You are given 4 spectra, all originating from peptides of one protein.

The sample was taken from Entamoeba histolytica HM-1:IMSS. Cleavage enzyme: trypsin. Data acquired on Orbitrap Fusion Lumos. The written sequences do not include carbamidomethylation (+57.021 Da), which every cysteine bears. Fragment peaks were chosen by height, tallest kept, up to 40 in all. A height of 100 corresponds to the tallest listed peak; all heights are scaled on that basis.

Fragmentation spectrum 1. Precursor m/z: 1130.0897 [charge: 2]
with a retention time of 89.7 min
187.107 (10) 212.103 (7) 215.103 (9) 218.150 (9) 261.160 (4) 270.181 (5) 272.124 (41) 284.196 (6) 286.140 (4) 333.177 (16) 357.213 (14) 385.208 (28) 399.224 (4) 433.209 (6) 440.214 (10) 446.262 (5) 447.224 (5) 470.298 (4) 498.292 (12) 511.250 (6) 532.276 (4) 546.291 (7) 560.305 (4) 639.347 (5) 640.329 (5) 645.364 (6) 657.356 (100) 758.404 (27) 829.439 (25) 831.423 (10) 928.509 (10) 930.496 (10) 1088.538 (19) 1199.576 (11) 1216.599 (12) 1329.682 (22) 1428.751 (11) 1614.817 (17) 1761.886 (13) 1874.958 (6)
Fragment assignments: [(218.150, "y2"), (333.177, "y3"), (446.262, "y4"), (560.305, "y5"), (657.356, "y6"), (758.404, "y7"), (829.439, "y8"), (928.509, "y9"), (1088.538, "y10"), (1216.599, "y11"), (1329.682, "y12"), (1428.751, "y13"), (1614.817, "y15"), (1761.886, "y16"), (1874.958, "y17"), (215.103, "b2"), (272.124, "b3"), (385.208, "b4"), (498.292, "b5"), (645.364, "b6"), (831.423, "b8"), (930.496, "b9"), (639.347, "y6-H2O"), (640.329, "y6-NH3"), (1199.576, "y11-NH3"), (187.107, "a2"), (357.213, "a4"), (470.298, "a5"), (212.103, "int PN"), (261.160, "int LF"), (270.181, "int VGI"), (284.196, "int GIL"), (286.140, "int GEV"), (399.224, "int GEVL"), (433.209, "int FGEV"), (440.214, "int PNID"), (447.224, "int LFGE"), (511.250, "int PNIDA")]
Suggested sequence: DVGILFGEVLQCVATPNIDAK
Certainty: secure

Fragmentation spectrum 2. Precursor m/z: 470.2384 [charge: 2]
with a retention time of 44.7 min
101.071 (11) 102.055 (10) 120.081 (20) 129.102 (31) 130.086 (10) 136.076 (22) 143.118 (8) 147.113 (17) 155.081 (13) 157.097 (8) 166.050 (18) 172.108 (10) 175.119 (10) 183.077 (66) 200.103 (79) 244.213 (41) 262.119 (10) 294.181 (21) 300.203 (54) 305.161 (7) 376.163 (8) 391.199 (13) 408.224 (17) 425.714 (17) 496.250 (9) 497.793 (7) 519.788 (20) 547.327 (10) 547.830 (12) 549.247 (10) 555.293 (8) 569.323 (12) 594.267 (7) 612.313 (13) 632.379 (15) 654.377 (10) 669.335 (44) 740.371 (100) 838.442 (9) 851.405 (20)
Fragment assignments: [(147.113, "y1"), (294.181, "y2"), (408.224, "y3"), (555.293, "y4"), (612.313, "y5"), (669.335, "y6"), (740.371, "y7"), (200.103, "b2"), (129.102, "y1-H2O"), (130.086, "y1-NH3"), (391.199, "y3-NH3"), (851.405, "y8-NH3"), (183.077, "b2-NH3"), (172.108, "a2"), (262.119, "int FN"), (376.163, "int GGFN"), (101.071, "immonium Q"), (120.081, "immonium F")]
Suggested sequence: AQAGGFNFK
Certainty: secure

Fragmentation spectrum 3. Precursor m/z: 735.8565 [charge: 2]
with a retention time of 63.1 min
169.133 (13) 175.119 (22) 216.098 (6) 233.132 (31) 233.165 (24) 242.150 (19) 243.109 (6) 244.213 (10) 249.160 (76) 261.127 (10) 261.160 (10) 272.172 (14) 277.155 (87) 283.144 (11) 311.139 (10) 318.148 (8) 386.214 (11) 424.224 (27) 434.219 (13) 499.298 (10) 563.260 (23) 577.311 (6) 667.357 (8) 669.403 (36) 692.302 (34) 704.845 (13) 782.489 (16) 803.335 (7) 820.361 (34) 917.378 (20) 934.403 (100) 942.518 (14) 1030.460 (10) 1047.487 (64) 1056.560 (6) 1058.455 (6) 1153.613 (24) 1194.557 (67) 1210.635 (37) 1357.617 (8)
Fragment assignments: [(175.119, "y1"), (434.219, "y3"), (563.260, "y4"), (692.302, "y5"), (820.361, "y6"), (934.403, "y7"), (1047.487, "y8"), (1194.557, "y9"), (1357.617, "y10"), (277.155, "b2"), (424.224, "b3"), (803.335, "y6-NH3"), (917.378, "y7-NH3"), (1030.460, "y8-NH3"), (249.160, "a2"), (233.165, "int FL-CO"), (243.109, "int NQ"), (261.160, "int FL"), (283.144, "int YF-CO"), (311.139, "int YF")]
Suggested sequence: LYFLNQEECVR
Certainty: secure
Likely also present: M(+15.99)IGPNCLGIINPR [z=2] - b2 261.127, y2 272.172, b3 318.148, y3 386.214, y4 499.298, y6 669.403, y7 782.489, y8 942.518, y9 1056.560, y10 1153.613, y11 1210.635

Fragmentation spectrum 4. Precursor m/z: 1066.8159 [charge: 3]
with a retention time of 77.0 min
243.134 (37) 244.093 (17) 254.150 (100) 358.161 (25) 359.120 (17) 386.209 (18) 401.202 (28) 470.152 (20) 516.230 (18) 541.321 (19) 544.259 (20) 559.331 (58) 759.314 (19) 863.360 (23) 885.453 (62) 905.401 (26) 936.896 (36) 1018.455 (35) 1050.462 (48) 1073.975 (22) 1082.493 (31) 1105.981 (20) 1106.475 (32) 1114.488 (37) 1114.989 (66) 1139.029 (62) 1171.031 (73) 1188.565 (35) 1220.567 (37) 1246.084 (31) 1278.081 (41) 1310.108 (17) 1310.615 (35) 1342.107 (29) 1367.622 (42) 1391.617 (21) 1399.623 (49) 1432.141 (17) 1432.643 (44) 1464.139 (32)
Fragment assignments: [(559.331, "y4"), (386.209, "y6 2+"), (885.453, "y7"), (544.259, "y9 2+"), (863.360, "y14 2+"), (936.896, "y15 2+"), (1050.462, "y17 2+"), (1114.488, "y18 2+"), (1171.031, "y19 2+"), (1220.567, "y20 2+"), (1278.081, "y21 2+"), (1342.107, "y22 2+"), (1399.623, "y23 2+"), (1464.139, "y24 2+"), (401.202, "b4"), (516.230, "b5"), (759.314, "b7"), (541.321, "y4-H2O"), (1018.455, "y17-CH4SO 2+"), (1105.981, "y18-NH3 2+"), (1139.029, "y19-CH4SO 2+"), (1188.565, "y20-CH4SO 2+"), (1246.084, "y21-CH4SO 2+"), (1310.108, "y22-CH4SO 2+"), (1367.622, "y23-CH4SO 2+"), (1432.141, "y24-CH4SO 2+"), (254.150, "b3-H2O"), (1082.493, "b10-NH3"), (243.134, "int LE"), (244.093, "int DQ"), (358.161, "int LED"), (359.120, "int DQD"), (1106.475, "y18-NH3 2+ isotope"), (1114.989, "y18 2+ isotope"), (1310.615, "y22-CH4SO 2+ isotope"), (1432.643, "y24-CH4SO 2+ isotope")]
Suggested sequence: ASLEDQDVLQNLFTM(+15.99)CTESDNPDLRDR
Certainty: secure

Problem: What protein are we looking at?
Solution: AP complex subunit beta (EHI_023600, A0A8U0WPZ3).

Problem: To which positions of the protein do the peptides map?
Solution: DVGILFGEVLQCVATPNIDAK (45-65), LYFLNQEECVR (147-157), ASLEDQDVLQNLFTMCTESDNPDLRDR (495-521), AQAGGFNFK (586-594).

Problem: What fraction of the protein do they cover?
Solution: The coverage comes to 68 of 724 residues, or 9%.